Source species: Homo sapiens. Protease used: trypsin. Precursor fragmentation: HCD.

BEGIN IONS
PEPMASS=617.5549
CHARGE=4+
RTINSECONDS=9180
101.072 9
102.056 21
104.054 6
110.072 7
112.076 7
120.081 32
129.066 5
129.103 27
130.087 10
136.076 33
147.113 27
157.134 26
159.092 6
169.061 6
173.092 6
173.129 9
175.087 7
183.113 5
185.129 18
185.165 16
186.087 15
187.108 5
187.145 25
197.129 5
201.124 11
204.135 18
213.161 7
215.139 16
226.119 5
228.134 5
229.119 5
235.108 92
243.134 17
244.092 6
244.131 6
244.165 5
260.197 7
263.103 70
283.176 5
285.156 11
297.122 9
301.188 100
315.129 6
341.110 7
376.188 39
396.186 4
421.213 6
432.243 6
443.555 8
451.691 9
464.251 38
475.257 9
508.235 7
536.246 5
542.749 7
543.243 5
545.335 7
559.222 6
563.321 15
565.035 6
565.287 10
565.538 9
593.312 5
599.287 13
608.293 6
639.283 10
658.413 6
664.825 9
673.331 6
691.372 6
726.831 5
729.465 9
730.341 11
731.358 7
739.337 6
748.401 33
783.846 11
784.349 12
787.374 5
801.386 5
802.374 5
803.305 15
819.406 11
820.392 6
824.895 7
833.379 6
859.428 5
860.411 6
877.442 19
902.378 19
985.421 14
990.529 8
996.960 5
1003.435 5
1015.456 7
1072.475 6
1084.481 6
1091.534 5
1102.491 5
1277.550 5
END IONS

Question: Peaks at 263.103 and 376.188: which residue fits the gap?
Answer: The residue matching the gap of 113.085 is leucine or isoleucine (L/I), residue mass 113.084.

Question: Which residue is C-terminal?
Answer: Lysine, symbol K.

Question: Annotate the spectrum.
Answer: [(101.07, "immonium Q"), (102.06, "immonium E"), (120.08, "immonium F"), (129.10, "y1-H2O+"), (130.09, "y1-NH3+"), (136.08, "immonium Y"), (147.11, "y1+"), (173.13, "internal VT-CO"), (183.11, "internal VT-H2O"), (185.17, "internal LV-CO"), (186.09, "internal GQ"), (187.11, "y2-NH3+"), (187.15, "internal TL-CO"), (197.13, "internal TL-H2O"), (201.12, "internal VT"), (204.14, "y2+"), (213.16, "internal LV"), (215.14, "internal TL"), (228.13, "internal QV"), (235.11, "a2+"), (243.13, "internal LE"), (244.09, "internal QD"), (263.10, "b2+"), (283.18, "y3-H2O+"), (285.16, "internal VGQ"), (297.12, "internal EGQ-H2O"), (301.19, "y3+"), (315.13, "internal EGQ"), (376.19, "b3+"), (464.25, "y4+"), (475.26, "b4+"), (563.32, "y5+"), (639.28, "b11++"), (691.37, "y6+"), (730.34, "b13-H2O++"), (739.34, "b13++"), (748.40, "y7+"), (787.37, "b14-NH3++"), (859.43, "y8-H2O+"), (860.41, "b15++"), (877.44, "y8+"), (990.53, "y9+"), (1277.55, "b11+")]

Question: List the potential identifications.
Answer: DFLVGQDRC(+57.02)ADVTLEGQVYPGK, probability 99%

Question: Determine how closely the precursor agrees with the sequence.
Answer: Calculated m/z 617.5535 implies an error of +2.3 ppm.

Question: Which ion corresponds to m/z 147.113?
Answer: Peak at m/z 147.113, assigned y1+: the last residue (K), charge 1+.

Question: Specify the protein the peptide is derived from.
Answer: LRP chaperone MESD (MESD, Q14696), residues 172 to 193.